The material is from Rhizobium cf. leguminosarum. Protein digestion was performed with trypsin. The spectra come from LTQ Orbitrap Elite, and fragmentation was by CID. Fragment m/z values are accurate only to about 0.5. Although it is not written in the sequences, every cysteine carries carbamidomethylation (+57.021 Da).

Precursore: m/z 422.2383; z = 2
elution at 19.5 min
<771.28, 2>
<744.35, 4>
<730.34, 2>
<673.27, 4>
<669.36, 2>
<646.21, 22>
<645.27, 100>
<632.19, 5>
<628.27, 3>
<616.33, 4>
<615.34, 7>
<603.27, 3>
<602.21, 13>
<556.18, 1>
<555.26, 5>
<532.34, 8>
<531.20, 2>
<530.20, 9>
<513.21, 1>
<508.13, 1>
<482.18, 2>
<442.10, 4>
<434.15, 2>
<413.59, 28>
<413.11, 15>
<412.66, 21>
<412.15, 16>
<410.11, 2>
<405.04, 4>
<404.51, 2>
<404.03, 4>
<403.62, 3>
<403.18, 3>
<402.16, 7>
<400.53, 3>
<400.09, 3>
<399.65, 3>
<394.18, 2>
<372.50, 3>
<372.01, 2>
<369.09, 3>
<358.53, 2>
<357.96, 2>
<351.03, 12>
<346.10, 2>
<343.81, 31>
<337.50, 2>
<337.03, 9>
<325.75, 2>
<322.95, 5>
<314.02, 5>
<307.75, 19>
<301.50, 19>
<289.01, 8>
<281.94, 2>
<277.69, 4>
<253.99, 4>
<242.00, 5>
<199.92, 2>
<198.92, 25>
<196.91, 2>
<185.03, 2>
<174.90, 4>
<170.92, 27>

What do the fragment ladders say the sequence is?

The neutral mass is 842.462 Da for the 2+ precursor at m/z 422.2383.

y ladder as read from the C-terminus, with water plus a proton (19.018) as the base:
y1 174.90: +155.88 = R
y2 289.01: +114.11 = N
y3 402.16: +113.15 = L/I
y4 530.20: +128.04 = K/Q
y5 645.27: +115.07 = D
y6 744.35: +99.08 = V
Delta mass, final y ion to intact peptide (MH+): 99.12 = V

b series, read from the N-terminus, starting from a proton (1.007):
b2 198.92: +197.91 = possibly P + T, or V + V (order not shown)
b4 442.10: +243.18 = possibly D + K/Q, or E + N, or G + W, or R + S (order not shown)
b5 555.26: +113.16 = L/I
Going from the last b ion to the whole peptide (MH+ minus water): 270.20 = possibly N + R (order not shown)

The peptide comes out as VVDQINR, calculated mass 842.461 Da. These steps cannot tell L from I or K from Q.

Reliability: 0.99
Assignments:
170.92  a2
174.90  y1
198.92  b2
289.01  y2
402.16  y3
442.10  b4
530.20  y4
531.20  y4 13C
555.26  b5
556.18  b5 13C
628.27  y5-NH3
645.27  y5
646.21  y5 13C
744.35  y6